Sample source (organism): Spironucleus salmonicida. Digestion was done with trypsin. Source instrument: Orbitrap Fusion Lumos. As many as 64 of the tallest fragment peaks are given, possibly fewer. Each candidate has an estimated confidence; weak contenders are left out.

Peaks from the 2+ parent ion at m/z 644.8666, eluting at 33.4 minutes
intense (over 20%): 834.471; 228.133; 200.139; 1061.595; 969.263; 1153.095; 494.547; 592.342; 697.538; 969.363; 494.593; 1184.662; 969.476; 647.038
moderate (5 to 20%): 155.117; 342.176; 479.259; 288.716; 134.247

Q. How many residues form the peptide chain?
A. 11 residues long.

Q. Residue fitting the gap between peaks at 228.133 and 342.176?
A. Between the peaks lies a gap of 114.043, matching asparagine (N), for which the residue mass is 114.043.

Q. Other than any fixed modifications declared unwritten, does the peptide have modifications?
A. Nope.

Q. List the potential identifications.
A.
  NLNIEILNFAK, 99%

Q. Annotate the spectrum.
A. 834.471: y7 | 228.133: b2 | 200.139: a2 | 1061.595: y9 | 592.342: y5 | 342.176: b3 | 479.259: y4

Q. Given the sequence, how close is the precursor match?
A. Calculation gives m/z 644.8666, hence an error of 0.0 ppm.